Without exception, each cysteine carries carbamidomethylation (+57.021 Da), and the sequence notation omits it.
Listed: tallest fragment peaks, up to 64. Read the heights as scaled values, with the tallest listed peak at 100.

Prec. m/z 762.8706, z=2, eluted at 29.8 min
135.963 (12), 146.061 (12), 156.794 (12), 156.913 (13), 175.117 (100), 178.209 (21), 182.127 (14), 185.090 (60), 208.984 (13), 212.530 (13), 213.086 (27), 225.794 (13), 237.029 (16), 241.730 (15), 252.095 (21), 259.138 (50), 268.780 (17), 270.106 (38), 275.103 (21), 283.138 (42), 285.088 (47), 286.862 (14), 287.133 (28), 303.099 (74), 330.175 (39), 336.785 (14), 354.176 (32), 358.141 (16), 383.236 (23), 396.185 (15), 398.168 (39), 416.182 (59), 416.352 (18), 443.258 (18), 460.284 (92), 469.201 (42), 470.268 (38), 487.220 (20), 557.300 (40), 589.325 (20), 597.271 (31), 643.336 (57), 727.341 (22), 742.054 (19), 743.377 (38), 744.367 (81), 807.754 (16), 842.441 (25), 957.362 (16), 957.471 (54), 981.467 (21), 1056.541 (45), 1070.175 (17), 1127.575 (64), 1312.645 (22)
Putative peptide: DPGQAVDVWSSHVK - 0.99
Modified residues: none; Calculated monoisotopic mass: 1523.7369 Da; Bond coverage: 10 of 13; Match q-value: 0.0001; Protein: Peptidoglycan glycosyltransferase (Fjoh_1455, A5FJX5); Residues: 379-392; Observed mass: 1523.727 Da
Labelled peaks:
| m/z | ion |
|---|---|
| 185.090 | a2 |
| 213.086 | b2 |
| 252.095 | b3-H2O |
| 270.106 | b3 |
| 283.138 | int. PGQ |
| 354.176 | int. PGQA |
| 383.236 | y3 |
| 398.168 | b4 |
| 469.201 | b5 |
| 470.268 | y4 |
| 557.300 | y5 |
| 743.377 | y6 |
| 842.441 | y7 |
| 957.471 | y8 |
| 1056.541 | y9 |
| 1127.575 | y10 |
| 1312.645 | y12 |

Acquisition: The material is from Flavobacterium johnsoniae UW101. Sample conditions: strain: UW101; material: soluble fraction; extract: SDS-PAGE gel bands, trypsin digest. Peptides were generated by digestion with trypsin. Analysis was carried out on Orbitrap Fusion Lumos.